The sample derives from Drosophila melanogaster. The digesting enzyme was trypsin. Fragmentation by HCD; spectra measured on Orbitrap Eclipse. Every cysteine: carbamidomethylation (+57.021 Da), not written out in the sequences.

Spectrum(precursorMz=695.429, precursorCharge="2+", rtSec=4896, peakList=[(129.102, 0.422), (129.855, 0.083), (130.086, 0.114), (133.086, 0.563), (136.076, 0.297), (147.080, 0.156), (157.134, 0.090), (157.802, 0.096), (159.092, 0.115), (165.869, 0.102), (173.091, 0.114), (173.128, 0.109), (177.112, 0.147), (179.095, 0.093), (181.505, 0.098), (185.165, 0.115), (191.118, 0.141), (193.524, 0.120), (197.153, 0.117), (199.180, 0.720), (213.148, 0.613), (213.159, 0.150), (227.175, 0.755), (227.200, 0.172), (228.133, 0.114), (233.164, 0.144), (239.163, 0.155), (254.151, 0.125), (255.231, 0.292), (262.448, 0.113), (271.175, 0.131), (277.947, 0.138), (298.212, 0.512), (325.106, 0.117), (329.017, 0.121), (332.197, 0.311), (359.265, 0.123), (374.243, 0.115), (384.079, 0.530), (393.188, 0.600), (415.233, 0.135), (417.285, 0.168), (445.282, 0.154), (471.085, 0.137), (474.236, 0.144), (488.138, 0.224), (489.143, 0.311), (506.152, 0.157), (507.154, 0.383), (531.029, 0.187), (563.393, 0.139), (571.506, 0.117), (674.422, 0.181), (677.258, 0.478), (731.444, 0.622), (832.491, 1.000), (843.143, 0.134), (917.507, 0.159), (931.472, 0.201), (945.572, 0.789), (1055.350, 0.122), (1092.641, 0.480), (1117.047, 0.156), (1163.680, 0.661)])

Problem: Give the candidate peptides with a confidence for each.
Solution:
- ILAFLTGPFAVLK	0.99

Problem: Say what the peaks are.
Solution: y1-H2O 129.102 | y1-NH3 130.086 | a2 199.180 | b2 227.175 | b3 298.212 | internal LAF 332.197 | y3 359.265 | internal PFAV 415.233 | a4 417.285 | b4 445.282 | y6 674.422 | y7 731.444 | y8 832.491 | y9 945.572 | y10 1092.641 | y11 1163.680

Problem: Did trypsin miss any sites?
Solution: Missed cleavages: none.

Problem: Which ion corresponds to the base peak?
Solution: The signal at m/z 832.491 is annotated y8: the last 8 residues (TGPFAVLK), charge 1+.

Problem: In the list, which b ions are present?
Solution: b2, b3 and b4.